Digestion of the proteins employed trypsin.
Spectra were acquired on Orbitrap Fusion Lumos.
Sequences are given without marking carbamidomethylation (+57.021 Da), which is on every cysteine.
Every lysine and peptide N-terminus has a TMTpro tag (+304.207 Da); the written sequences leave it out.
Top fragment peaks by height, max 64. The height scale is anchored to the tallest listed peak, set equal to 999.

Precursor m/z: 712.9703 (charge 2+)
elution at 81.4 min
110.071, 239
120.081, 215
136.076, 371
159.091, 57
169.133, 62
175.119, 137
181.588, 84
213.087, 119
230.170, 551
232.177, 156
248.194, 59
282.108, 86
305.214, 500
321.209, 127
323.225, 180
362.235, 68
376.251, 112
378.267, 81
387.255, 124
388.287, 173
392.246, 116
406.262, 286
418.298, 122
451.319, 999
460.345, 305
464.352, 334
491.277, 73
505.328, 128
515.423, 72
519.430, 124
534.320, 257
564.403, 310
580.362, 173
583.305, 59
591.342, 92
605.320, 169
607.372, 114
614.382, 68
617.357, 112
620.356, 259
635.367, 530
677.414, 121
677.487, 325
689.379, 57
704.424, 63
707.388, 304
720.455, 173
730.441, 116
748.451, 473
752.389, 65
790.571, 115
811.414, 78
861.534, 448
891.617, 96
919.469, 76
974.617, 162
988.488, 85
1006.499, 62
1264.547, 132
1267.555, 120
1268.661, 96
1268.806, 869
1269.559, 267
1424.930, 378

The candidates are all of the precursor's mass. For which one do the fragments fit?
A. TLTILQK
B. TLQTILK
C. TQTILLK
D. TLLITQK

Option: C; peptide: TQTILLK. Ion matches (b and y): 3 for A, 7 for B, 11 for C and 3 for D.

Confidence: very likely, 95%
Labelled peaks: 305.214 is intact tag, 378.267 is a1, 406.262 is b1, 451.319 is y1, 534.320 is b2, 564.403 is y2, 607.372 is a3, 617.357 is b3-18, 635.367 is b3, 677.487 is y3, 720.455 is a4, 730.441 is b4-18, 748.451 is b4, 790.571 is y4, 861.534 is b5, 891.617 is y5, 974.617 is b6, 1424.930 is p